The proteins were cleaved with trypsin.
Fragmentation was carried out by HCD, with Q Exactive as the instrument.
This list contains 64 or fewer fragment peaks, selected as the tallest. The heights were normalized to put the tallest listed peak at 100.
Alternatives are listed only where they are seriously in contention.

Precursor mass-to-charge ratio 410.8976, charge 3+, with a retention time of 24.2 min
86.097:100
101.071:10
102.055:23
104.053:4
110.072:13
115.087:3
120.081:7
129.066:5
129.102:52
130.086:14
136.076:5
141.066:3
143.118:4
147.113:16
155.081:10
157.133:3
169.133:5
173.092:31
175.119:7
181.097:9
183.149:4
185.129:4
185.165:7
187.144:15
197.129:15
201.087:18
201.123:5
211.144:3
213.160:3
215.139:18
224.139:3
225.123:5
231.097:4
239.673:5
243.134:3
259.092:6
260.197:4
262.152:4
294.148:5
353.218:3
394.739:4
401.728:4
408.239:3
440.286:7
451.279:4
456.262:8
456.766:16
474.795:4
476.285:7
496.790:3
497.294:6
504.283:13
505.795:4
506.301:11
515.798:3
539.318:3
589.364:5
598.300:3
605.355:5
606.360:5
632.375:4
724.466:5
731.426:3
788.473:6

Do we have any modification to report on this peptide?
Yes, this peptide has oxidation on M10.

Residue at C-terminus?
Lysine (K).

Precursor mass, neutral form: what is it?
A neutral mass of 1229.671 Da follows from (m/z − 1.00728) × 3.

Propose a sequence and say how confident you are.
AEELGVKPLM(+15.99)K [99%]

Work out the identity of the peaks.
86.097 -> L/I immonium; 102.055 -> E immonium; 104.053 -> M immonium; 129.102 -> y1-H2O+; 130.086 -> y1-NH3+; 147.113 -> y1+; 173.092 -> a2+; 201.087 -> b2+; 294.148 -> y2+; 394.739 -> y7++; 440.286 -> y4-CH4SO+; 451.279 -> y8++; 504.283 -> y4+; 515.798 -> y9++; 632.375 -> y5+; 724.466 -> y7-CH4SO+; 788.473 -> y7+

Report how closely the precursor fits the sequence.
Theoretical m/z 410.8969; mass error +1.6 ppm.

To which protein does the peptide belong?
Acetyl-CoA acetyltransferase (HMP0721_1667, E6MHW2, Pseudoramibacter alactolyticus), residues 270 to 280.